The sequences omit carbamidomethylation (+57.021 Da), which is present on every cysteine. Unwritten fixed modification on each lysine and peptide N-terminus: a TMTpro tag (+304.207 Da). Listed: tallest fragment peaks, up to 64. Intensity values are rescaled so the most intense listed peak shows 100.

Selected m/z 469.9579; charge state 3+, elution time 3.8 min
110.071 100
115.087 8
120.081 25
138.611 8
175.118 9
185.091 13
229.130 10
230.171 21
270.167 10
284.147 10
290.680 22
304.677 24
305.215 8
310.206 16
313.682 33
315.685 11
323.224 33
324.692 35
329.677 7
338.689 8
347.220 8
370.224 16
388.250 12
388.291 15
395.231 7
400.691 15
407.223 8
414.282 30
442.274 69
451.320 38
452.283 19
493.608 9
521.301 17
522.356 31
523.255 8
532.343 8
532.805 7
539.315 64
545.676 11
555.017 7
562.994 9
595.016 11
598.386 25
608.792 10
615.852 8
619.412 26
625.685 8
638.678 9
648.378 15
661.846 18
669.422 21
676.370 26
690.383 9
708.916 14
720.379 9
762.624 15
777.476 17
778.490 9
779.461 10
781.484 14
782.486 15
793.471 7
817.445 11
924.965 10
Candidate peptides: {"FSHIPAK": 0.80, "FSHLPAK": 0.15}
The sequence fits with Ile and with Leu.
Measured neutral mass: 1406.852 Da
Peak identities under the best match:
110.071: H immonium
120.081: F immonium
305.215: cleaved tag
310.206: y3(2+)
338.689: b3(2+)
395.231: b4(2+)
451.320: y1
452.283: b1
521.301: b2-H2O
522.356: y2
539.315: b2
619.412: y3
648.378: a3
676.370: b3

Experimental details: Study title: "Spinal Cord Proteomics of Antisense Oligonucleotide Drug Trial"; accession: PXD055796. In terms of species, the sample is from Homo sapiens. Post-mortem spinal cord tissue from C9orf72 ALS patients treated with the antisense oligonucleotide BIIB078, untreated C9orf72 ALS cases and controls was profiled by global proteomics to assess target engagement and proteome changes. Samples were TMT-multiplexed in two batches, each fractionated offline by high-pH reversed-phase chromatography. Recorded for this sample: run type: fraction series; material: spinal cord tissue; extract: high-pH reversed-phase peptide fraction; fraction: 23. Proteins were cut into peptides with trypsin. The mass spectrometer used was Orbitrap Astral, with HCD as the fragmentation method.